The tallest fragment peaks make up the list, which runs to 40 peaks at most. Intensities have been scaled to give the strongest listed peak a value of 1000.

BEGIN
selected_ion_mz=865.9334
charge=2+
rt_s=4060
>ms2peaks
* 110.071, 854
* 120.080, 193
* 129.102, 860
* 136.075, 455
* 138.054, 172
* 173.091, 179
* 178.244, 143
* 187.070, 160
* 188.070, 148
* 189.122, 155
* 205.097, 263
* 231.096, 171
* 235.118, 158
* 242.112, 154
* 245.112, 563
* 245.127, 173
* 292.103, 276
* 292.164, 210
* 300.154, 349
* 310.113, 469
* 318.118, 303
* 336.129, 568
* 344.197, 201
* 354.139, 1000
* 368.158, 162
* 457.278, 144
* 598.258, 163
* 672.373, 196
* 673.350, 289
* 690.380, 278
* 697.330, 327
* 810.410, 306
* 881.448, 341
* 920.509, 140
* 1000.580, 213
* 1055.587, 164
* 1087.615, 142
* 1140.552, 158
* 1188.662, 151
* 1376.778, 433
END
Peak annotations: 205.10 -> y1 +W; 368.16 -> y2 +Y; 1140.55 -> y9; 187.07 -> b2 +EG; 300.15 -> b3 +I; 690.38 -> b6 +YKV; 672.37 -> b6-H2O; 673.35 -> b6-NH3; 136.08 -> Imm-Y
Ranked matches:
#1 EGIYKVEIDTKSYW (about even, 60%)
#2 EGLYKVELDTKSYW (less likely, 30%)
Apparently also in the isolation window: DTHPFVIAKTELSTAV (2+), giving 189.12 -> y2; 354.14 -> b3; 598.26 -> b5; 697.33 -> b6; 810.41 -> b7; 881.45 -> b8

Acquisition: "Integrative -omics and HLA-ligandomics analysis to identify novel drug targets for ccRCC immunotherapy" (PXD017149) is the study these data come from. Sample from Homo sapiens. Sample conditions: material: tumor tissue; clinical group: clear cell renal cell carcinoma; extract: HLA class II peptides (Tü39 and L243 immunoprecipitation). A protease was not used on the sample before the peptides were measured. The mass spectrometer used was LTQ Orbitrap, with HCD as the fragmentation method.